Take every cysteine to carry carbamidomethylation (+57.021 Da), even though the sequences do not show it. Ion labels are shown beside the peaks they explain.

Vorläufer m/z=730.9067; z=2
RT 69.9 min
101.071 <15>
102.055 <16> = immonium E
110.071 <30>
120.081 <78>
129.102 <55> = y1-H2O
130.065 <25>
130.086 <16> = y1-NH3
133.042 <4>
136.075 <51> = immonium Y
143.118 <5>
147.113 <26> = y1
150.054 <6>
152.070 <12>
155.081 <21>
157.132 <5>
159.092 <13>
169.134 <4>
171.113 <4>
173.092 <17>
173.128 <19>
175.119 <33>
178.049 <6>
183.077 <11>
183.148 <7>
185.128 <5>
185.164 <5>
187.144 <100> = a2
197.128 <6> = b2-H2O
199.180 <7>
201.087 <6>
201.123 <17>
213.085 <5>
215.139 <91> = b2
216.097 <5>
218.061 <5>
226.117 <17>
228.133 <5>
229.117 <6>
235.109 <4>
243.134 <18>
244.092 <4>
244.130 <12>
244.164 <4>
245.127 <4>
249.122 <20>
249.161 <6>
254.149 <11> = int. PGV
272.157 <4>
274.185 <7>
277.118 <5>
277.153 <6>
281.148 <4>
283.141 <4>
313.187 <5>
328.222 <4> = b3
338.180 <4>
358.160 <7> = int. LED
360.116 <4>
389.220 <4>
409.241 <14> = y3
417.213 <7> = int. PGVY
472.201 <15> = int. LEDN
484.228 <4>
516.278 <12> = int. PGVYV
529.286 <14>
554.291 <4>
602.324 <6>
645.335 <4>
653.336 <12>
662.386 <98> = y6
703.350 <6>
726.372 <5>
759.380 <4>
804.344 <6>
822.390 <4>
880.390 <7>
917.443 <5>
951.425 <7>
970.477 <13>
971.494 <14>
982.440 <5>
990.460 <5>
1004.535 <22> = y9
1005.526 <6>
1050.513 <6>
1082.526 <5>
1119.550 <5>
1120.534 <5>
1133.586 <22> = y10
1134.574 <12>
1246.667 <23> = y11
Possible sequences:
1) TILEDNIPGVYVK | 99%
Chemical formula: C67H109N15O21
From protein: Palmitoyl-protein thioesterase 1 (100119614, A0A7M7G4X0)
Position in protein: 53-65
Neutral mass: 1459.799 Da

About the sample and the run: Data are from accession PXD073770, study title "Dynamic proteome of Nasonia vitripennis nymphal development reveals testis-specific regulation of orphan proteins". The specimen is from Nasonia vitripennis. The proteins underwent trypsin digestion. The mass spectrometer used for acquisition was Q Exactive HF.